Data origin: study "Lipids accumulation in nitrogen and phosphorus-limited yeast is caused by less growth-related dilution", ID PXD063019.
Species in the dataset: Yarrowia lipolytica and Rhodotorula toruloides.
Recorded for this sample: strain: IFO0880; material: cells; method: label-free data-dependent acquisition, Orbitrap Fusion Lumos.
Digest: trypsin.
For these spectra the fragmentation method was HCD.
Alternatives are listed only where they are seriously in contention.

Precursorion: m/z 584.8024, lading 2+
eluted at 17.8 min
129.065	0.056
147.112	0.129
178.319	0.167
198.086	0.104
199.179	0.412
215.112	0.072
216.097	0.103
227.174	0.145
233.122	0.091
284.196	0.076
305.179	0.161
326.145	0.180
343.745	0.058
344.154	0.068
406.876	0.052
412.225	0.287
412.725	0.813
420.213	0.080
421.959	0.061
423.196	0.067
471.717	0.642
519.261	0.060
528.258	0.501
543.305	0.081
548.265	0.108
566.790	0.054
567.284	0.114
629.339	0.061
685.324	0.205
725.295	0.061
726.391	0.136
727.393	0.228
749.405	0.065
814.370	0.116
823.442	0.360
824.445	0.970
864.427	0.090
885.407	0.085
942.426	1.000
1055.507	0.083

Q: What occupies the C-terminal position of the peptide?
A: Lysine, written K.

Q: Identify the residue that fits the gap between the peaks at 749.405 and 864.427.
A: Difference 115.022, in line with aspartate (D) (residue mass 115.027).

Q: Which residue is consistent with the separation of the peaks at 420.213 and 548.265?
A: The residue matching the gap of 128.052 is glutamine (Q), residue mass 128.059.

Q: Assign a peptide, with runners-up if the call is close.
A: LLGAEHQDSAK, probability 0.99

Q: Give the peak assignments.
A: 147.112 -> y1, 199.179 -> a2, 227.174 -> b2, 284.196 -> b3, 305.179 -> y3, 420.213 -> y4, 471.717 -> y9++, 519.261 -> y10-H2O++, 528.258 -> y10++, 548.265 -> y5, 685.324 -> y6, 749.405 -> b7, 814.370 -> y7, 864.427 -> b8, 885.407 -> y8, 942.426 -> y9, 1055.507 -> y10
Further peaks fit a co-eluting peptide: AGSQPPSPAQAR/2 at m/z 583.80, with 129.065 -> b2, 216.097 -> b3, 344.154 -> b4, 629.339 -> y6, 726.391 -> y7, 823.442 -> y8